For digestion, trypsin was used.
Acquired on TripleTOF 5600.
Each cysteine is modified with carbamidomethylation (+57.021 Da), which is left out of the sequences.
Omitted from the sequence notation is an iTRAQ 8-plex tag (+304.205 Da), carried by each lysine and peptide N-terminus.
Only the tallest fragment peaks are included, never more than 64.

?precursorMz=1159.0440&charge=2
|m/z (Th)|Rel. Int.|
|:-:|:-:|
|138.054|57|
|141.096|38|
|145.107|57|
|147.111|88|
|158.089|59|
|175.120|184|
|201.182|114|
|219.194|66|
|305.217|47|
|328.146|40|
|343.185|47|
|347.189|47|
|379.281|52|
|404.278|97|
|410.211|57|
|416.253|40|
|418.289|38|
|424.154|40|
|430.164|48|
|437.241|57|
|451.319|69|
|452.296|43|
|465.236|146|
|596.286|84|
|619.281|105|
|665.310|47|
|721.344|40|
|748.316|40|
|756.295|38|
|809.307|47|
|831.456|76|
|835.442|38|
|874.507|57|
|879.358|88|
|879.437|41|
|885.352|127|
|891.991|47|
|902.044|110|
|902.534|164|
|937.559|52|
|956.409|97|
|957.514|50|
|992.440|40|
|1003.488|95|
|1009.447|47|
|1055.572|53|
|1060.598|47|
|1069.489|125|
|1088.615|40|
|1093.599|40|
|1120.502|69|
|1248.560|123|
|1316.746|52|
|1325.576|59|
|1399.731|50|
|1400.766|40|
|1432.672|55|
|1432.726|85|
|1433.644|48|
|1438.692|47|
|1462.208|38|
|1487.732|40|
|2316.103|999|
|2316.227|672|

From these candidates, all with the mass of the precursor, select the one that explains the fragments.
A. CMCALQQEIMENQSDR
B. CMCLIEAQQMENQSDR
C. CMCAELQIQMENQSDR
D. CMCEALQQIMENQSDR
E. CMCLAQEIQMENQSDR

D, i.e. CMCEALQQIMENQSDR. Number of matched b and y ions: 9 for A, 7 for B, 11 for C, 15 for D and 8 for E.

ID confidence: secure
Assignments:
y1 +R: 175.120
y5: 619.281
y6 +E: 748.316
y7 +M: 879.358
y8 +I: 992.440
y9 +Q: 1120.502
y10 +Q: 1248.560
y12 +AL: 1432.672
b1 +C: 465.236
b2 +M: 596.286
b4 +CE: 885.352
b5 +A: 956.409
b6 +L: 1069.489
b8 +QQ: 1325.576
b9 +I: 1438.692
a1: 437.241